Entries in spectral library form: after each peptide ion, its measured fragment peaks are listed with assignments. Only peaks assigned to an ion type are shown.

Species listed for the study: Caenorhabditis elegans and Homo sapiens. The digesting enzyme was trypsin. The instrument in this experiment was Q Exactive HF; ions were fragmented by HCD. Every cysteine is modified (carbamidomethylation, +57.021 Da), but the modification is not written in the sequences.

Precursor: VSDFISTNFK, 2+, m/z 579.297
84.081   22% "imm. K-NH3"
86.097   100% "imm. L/I"
120.081   90% "imm. F"
129.103   30% "y1-H2O+"
130.087   22% "y1-NH3+"
147.113   35% "y1+"
159.113   17% "a2+"
169.098   10% "b2-H2O+"
187.107   13% "b2+"
201.124   23% "int IS"
294.181   8% "y2+"
302.134   8% "b3+"
596.304   18% "y5+"
709.389   9% "y6+"
Confidence: very high

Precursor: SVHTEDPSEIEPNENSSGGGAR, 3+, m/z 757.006
175.120   14% "y1+"
212.103   19% "int PN"
243.134   7% "int EI"
244.093   7% "int NE"
324.166   10% "b3+"
341.145   10% "int EPN"
417.220   15% "y5+"
425.215   6% "b4+"
427.183   8% "b8++"
482.706   14% "b9-H2O++"
483.185   10% "int HTED"
491.708   10% "b9++"
504.256   16% "y6+"
514.726   13% "y11-NH3++"
523.237   57% "y11++"
591.282   23% "y7+"
651.268   9% "b6-H2O+"
669.286   45% "b6+"
705.331   29% "y8+"
748.332   6% "b7-H2O+"
834.373   19% "y9+"
853.362   6% "b8+"
931.387   6% "y10-NH3+"
948.407   18% "y10+"
954.413   6% "a9+"
964.407   14% "b9-H2O+"
982.411   47% "b9+"
1028.441   13% "y11-NH3+"
1045.467   100% "y11+"
1095.495   16% "b10+"
1174.504   12% "y12+"
1224.536   16% "b11+"
Confidence: very high

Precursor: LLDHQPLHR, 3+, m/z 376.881
84.045   10% "imm. Q-NH3"
86.097   100% "imm. L/I"
101.072   7% "imm. Q"
110.072   31% "imm. H"
112.087   6% "imm. R-NH3"
158.093   4% "y1-NH3+"
175.119   34% "y1+"
199.181   13% "a2+"
225.098   5% "int DH-CO"
253.093   24% "int DH"
266.125   7% "int HQ"
312.178   9% "y2+"
366.177   7% "int LDH"
381.152   6% "int DHQ"
394.221   9% "y6++"
451.731   5% "y7++"
508.274   5% "y8++"
522.316   43% "y4+"
633.352   6% "y5-NH3+"
650.376   10% "y5+"
Confidence: very high